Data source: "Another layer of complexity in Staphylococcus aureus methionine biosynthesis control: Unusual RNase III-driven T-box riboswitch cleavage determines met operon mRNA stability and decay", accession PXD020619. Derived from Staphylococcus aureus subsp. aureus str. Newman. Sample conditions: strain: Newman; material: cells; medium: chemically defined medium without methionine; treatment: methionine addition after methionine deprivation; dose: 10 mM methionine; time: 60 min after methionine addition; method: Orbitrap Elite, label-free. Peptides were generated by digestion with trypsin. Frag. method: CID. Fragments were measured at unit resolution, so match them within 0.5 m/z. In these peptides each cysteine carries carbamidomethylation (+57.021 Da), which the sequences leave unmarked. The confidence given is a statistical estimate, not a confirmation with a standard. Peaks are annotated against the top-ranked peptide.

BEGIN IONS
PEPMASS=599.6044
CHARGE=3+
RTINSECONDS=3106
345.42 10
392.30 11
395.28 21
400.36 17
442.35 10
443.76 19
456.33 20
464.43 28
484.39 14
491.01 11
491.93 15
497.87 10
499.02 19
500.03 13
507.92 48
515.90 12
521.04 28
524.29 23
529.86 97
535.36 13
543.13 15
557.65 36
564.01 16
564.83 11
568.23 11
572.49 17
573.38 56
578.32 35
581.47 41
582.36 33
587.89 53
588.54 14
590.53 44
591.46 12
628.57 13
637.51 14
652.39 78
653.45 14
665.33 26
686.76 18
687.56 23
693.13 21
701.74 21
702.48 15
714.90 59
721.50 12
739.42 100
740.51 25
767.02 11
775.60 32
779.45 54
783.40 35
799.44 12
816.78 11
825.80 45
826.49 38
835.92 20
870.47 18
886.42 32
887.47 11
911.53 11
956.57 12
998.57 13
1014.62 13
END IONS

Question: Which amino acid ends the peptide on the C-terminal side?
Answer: Lysine (K).

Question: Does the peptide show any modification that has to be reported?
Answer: Yes. The peptide carries the following: oxidation on M10.

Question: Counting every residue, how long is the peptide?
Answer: The peptide has 16 residues.

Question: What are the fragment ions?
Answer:
- b8++, 392.30
- y3+ or b4+, 395.28
- y7++, 443.76
- b9++, 456.33
- y8++, 507.92
- y4+, 524.29
- b10++, 529.86
- y9++ or b11++, 573.38
- b12++, 637.51
- y5+ or b7+, 652.39
- y12++ or b13++, 701.74
- y6+, 739.42
- y6+ isotope, 740.51
- b14++, 775.60
- b8+, 783.40
- b15++, 825.80
- y15++, 870.47
- y7+, 886.42
- y7+ isotope, 887.47
- b9+, 911.53

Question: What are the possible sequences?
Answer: GHSLGEAMQM[Oxidation]SQEFTK
Certainty: 90%
Close rivals: GHSLGEAM[Oxidation]QMSQEFTK 5%

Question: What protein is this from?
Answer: Nitrogen fixation protein NifU homolog (nifU, A0A0H3K7P3), residues 82 to 97.